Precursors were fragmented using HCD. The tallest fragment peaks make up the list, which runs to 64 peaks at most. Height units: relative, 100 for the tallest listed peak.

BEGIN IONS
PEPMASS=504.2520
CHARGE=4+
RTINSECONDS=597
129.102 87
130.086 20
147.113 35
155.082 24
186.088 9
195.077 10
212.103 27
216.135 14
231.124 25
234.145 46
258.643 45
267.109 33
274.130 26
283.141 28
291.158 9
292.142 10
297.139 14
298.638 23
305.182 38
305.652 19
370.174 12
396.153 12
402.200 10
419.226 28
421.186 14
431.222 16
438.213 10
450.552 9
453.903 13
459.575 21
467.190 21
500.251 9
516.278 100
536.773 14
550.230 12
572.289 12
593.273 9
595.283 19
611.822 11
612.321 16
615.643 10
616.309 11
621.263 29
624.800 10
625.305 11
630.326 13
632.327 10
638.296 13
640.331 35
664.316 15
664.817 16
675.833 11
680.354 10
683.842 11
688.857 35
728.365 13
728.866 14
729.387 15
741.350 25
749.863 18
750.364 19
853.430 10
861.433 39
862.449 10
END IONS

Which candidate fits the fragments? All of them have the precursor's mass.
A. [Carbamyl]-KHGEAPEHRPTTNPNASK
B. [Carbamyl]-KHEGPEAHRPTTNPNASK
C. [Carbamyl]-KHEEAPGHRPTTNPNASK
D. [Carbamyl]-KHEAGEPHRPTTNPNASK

Answer: C, [Carbamyl]-KHEEAPGHRPTTNPNASK.

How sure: 99%
Identified fragments:
mz,ion
129.102,y1-H2O
130.086,y1-NH3
147.113,y1
155.082,internal PG
186.088,internal NA
212.103,internal NP
216.135,y2-H2O
234.145,y2
258.643,y5++
267.109,internal HE
283.141,internal PNA
291.158,b2-H2O
292.142,b2-NH3
305.182,y3
370.174,internal PNAS
396.153,internal HEE
402.200,y4-NH3
419.226,y4
421.186,b3-NH3
438.213,b3
459.575,y13+++
467.190,internal HEEA
500.251,b13+++
516.278,y5
550.230,b4-NH3
611.822,y11++
612.321,y6-H2O
621.263,b5-NH3
630.326,y6
638.296,b5
640.331,y12++
680.354,y13-NH3++
683.842,b12-H2O++
688.857,y13++
741.350,b13-NH3++
749.863,b13++
750.364,b13++ iso1
853.430,y16++